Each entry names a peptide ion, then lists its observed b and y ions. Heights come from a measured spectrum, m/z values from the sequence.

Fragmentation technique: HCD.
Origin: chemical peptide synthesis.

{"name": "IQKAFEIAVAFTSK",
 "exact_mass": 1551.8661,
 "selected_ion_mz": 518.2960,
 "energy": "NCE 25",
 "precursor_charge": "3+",
 "mzs": [1183.6357,1112.5986,1000.5826,965.5302,901.5142,836.4876,830.4771,723.4036,720.3983,717.3930,660.3715,656.3690,652.3665,588.3504,553.2980,536.3135,500.7949,483.2687,482.2609,451.2607,441.2820,418.7475,415.7422,370.2449,362.2054,359.2001,335.1925,326.6869,294.6788,277.1526,242.1499,234.1448,147.1128],
 "intensities": [2.0,2.0,1.0,2.0,24.0,15.0,15.0,97.0,15.0,51.0,9.0,27.0,95.0,4.0,100.0,2.0,9.0,7.0,34.0,29.0,4.0,5.0,28.0,2.0,7.0,13.0,11.0,11.0,2.0,1.0,13.0,7.0,3.0],
 "annotation": ["y11","y10","b9","y9","b8","y8","b7","y7","y13^2","b6","b12^2","y12^2","y6","b5","y5","b10^2","b9^2","y9^2","y4","b8^2","b4","y8^2","b7^2","b3","y7^2","b6^2","y3","y6^2","b5^2","y5^2","b2","y2","y1"]}

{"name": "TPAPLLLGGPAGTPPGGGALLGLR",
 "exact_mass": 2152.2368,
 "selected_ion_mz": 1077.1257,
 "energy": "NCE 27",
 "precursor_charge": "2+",
 "mzs": [1955.1437,1884.1066,1673.9697,1560.8856,1447.8016,1390.7802,1333.7587,1236.7059,1165.6688,1146.6517,1108.6473,1045.6040,1026.6018,1007.5997,988.5826,978.0754,942.5569,910.5469,837.4885,820.4927,813.4941,780.9465,763.4713,756.4727,706.4498,699.4512,695.8937,667.3830,593.3657,571.3926,480.2816,458.3085,367.1976,345.2245,270.1448,199.1077,175.1190],
 "intensities": [2.0,2.0,9.0,32.0,81.0,31.0,38.0,2.0,15.0,24.0,12.0,4.0,4.0,100.0,6.0,11.0,54.0,6.0,2.0,12.0,2.0,2.0,10.0,2.0,29.0,2.0,2.0,3.0,24.0,2.0,11.0,4.0,3.0,9.0,7.0,6.0,7.0],
 "annotation": ["y22","y21","y19","y18","y17","y16","y15","y14","y13","b13","y12","b12","y23^2","y11","b11","y22^2","y21^2","y10","y19^2","b9","y9","y18^2","b8","y8","b7","y7","y16^2","y15^2","b6","y5","b5","y4","b4","y3","b3","b2","y1"]}

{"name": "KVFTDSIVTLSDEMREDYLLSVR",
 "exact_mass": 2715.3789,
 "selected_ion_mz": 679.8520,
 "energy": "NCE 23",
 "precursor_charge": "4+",
 "mzs": [1065.5066,991.5459,983.9750,963.4855,913.9513,890.4982,863.4274,806.8854,791.4298,763.3694,705.8559,680.3541,678.3457,642.6594,641.3347,609.6366,596.3346,587.3875,575.9540,552.8186,496.2766,476.2867,474.3035,445.7527,396.2185,361.2194,175.1190],
 "intensities": [7.0,6.0,3.0,10.0,35.0,7.0,19.0,51.0,26.0,12.0,5.0,100.0,8.0,6.0,4.0,4.0,2.0,4.0,4.0,1.0,7.0,9.0,9.0,5.0,2.0,5.0,3.0],
 "annotation": ["b18^2","b9","b17^2","y16^2","y15^2","b8","y14^2","y13^2","b7","y12^2","y11^2","y17^3","b6","y16^3","y10^2","y15^3","b11^2","y5","y14^3","b10^2","b9^2","b4","y4","b8^2","b7^2","y3","y1"]}

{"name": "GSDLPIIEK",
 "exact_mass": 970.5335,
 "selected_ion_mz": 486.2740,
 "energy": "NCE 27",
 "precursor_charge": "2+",
 "mzs": [827.4873,712.4603,696.3926,599.3763,583.3086,502.3235,470.2245,389.2395,373.1718,356.7338,300.1918,276.1554,260.0877,147.1128,145.0608],
 "intensities": [22.0,13.0,2.0,100.0,2.0,4.0,1.0,13.0,11.0,2.0,5.0,9.0,34.0,9.0,8.0],
 "annotation": ["y7","y6","b7","y5","b6","y4","b5","y3","b4","y6^2","y5^2","y2","b3","y1","b2"]}

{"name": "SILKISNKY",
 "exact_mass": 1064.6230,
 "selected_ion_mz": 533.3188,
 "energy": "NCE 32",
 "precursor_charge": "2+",
 "mzs": [884.5564,865.5142,756.4614,752.4301,642.4185,624.3351,555.3865,511.2511,489.8028,442.7818,442.3024,433.2607,424.2191,376.7187,314.2074,310.1761,201.1234,182.0812],
 "intensities": [7.0,81.0,10.0,58.0,11.0,56.0,24.0,33.0,7.0,2.0,13.0,42.0,10.0,17.0,17.0,23.0,100.0,19.0],
 "annotation": ["b8","y7","b7","y6","b6","y5","b5","y4","y8^2","b8^2","b4","y7^2","y3","y6^2","b3","y2","b2","y1"]}

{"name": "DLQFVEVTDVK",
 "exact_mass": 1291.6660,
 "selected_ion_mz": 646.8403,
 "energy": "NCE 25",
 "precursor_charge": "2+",
 "mzs": [1064.5623,936.5037,932.4724,831.4247,789.4352,732.3563,690.3668,603.3137,561.3243,532.7848,504.2453,462.2558,395.2213,361.2082,357.1768,246.1812,229.1183,147.1128],
 "intensities": [24.0,100.0,1.0,2.0,57.0,4.0,54.0,10.0,17.0,21.0,26.0,19.0,3.0,9.0,50.0,12.0,39.0,6.0],
 "annotation": ["y9","y8","b8","b7","y7","b6","y6","b5","y5","y9^2","b4","y4","y7^2","y3","b3","y2","b2","y1"]}

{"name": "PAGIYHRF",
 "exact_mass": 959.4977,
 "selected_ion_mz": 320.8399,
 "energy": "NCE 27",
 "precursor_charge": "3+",
 "mzs": [792.4152,735.3937,622.3096,459.2463,432.2298,396.7112,368.2005,339.2027,322.1874,311.6584,230.1268,226.1186,169.0972,166.0863],
 "intensities": [16.0,7.0,100.0,65.0,31.0,30.0,13.0,8.0,24.0,27.0,9.0,19.0,8.0,25.0],
 "annotation": ["y6","y5","y4","y3","y7^2","y6^2","y5^2","b4","y2","y4^2","y3^2","b3","b2","y1"]}

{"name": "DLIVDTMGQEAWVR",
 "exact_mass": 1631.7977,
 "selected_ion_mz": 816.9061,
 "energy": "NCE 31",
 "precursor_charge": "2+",
 "mzs": [1404.6940,1291.6100,1192.5415,1077.5146,976.4669,845.4265,788.4050,660.3464,657.3454,646.3086,556.2977,531.3038,460.2667,441.2708,342.2024,274.1874,229.1183,175.1190],
 "intensities": [4.0,30.0,76.0,34.0,33.0,72.0,13.0,15.0,5.0,1.0,4.0,22.0,17.0,12.0,100.0,18.0,74.0,34.0],
 "annotation": ["y12","y11","y10","y9","y8","y7","y6","y5","b6","y11^2","b5","y4","y3","b4","b3","y2","b2","y1"]}

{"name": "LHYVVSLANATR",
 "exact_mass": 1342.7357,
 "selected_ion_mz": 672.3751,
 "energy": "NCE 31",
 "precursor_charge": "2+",
 "mzs": [1093.6000,930.5367,831.4683,732.3999,645.3679,615.8331,612.3504,532.2838,513.2820,461.2467,414.2136,347.2037,251.1503,175.1190],
 "intensities": [100.0,52.0,45.0,32.0,6.0,34.0,6.0,9.0,16.0,3.0,57.0,1.0,99.0,6.0],
 "annotation": ["y10","y9","y8","y7","y6","y11^2","b5","y5","b4","y4","b3","y3","b2","y1"]}

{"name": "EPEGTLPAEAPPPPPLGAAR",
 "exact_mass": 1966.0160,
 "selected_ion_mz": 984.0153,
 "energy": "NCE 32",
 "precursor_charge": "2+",
 "mzs": [1611.8854,1554.8639,1453.8162,1340.7321,1243.6793,1172.6422,1043.5996,995.4680,972.5625,924.4309,875.5098,778.4570,727.4117,681.4042,670.8697,627.2985,584.3515,514.2144,486.7849,374.2146,227.1026],
 "intensities": [1.0,1.0,4.0,91.0,6.0,8.0,25.0,3.0,100.0,2.0,19.0,12.0,1.0,6.0,2.0,10.0,2.0,5.0,14.0,1.0,3.0],
 "annotation": ["y17","y16","y15","y14","y13","y12","y11","b10","y10","b9","y9","y8","y15^2","y7","y14^2","b6","y6","b5","y10^2","y4","b2"]}